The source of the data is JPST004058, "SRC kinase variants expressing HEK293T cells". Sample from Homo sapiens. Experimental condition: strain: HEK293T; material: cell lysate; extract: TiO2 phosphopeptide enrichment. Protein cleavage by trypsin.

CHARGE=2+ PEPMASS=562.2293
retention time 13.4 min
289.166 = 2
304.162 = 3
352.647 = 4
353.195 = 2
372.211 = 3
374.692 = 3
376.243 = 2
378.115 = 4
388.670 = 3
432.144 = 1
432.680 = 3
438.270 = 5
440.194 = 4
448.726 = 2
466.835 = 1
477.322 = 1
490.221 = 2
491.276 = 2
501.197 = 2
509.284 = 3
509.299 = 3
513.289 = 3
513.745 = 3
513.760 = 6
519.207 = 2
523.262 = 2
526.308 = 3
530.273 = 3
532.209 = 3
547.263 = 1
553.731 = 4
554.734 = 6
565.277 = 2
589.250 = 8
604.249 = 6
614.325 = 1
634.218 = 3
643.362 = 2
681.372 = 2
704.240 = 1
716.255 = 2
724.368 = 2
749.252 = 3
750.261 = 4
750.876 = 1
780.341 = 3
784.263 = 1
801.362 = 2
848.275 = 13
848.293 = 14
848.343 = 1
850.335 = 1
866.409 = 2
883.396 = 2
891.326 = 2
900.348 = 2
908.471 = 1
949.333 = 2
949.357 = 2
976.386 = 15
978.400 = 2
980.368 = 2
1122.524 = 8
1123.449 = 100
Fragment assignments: 304.162 [y2], 490.221 [y4], 848.275 [y6], 976.386 [y7], 519.207 [b3], 634.218 [b4], 749.252 [b5], 949.333 [b7], 501.197 [b3-H2O], 1123.449 [p]
Candidates:
1. FKY(ph)DDAER - 99%
Calculated monoisotopic mass: 1122.4383 Da | Mass error: +5.1 ppm | Cleavages seen: 7 of 7 | From protein: Elongation factor 1-delta (EEF1D, P29692) | Taxon: Homo sapiens | Order taken from the database: none